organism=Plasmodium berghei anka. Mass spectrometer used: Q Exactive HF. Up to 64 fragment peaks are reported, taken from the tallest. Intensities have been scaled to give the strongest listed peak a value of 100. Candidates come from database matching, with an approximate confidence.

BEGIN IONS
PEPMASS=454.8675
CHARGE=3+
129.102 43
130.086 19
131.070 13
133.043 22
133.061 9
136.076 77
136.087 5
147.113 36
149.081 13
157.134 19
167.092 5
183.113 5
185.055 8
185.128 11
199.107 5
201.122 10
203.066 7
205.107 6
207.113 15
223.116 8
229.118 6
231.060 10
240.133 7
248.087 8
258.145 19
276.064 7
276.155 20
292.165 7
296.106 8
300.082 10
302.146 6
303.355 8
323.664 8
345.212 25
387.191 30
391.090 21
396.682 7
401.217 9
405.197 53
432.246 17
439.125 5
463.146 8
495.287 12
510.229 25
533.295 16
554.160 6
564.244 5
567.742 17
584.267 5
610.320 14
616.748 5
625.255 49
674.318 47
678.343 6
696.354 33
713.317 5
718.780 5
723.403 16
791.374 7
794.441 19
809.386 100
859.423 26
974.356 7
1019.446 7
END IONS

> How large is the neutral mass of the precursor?
The expression (m/z − 1.00728) × 3 evaluates to 1361.581 Da.

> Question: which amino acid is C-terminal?
The residue is lysine (K).

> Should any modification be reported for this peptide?
Yes. To report: carbamidomethylation on C4.

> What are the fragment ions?
y1 +K = 147.113; y2 +E = 276.155; y3 +E = 405.197; y4 +K = 533.295; y5 +Y = 696.354; y6 +Y = 859.423; y7 +C[+57.0215] = 1019.446; y7^2 = 510.229; y8^2 +D = 567.742; y9^2 +D = 625.255; b2 +ID = 229.118; y1-H2O = 129.102; y1-NH3 = 130.086; y2-H2O = 258.145; y3-H2O = 387.191; y5-H2O = 678.343; y9-NH3^2 = 616.748; a2 = 201.122; internal DD-CO = 203.066; internal DD = 231.060; internal DC[+57.0215] = 276.064; internal YK = 292.165; internal DDC[+57.0215] = 391.090; internal DC[+57.0215]Y = 439.125; internal DDC[+57.0215]Y = 554.160; internal YYKE = 584.267; imm C(cam) = 133.043; imm Y = 136.076

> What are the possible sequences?
IDDC[+57.0215]YYKEEK - 0.99

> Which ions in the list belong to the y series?
y1, y2, y3, y4, y5, y6, y7, y8 and y9.

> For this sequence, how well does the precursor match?
Calculated m/z: 454.8676; error: -0.2 ppm.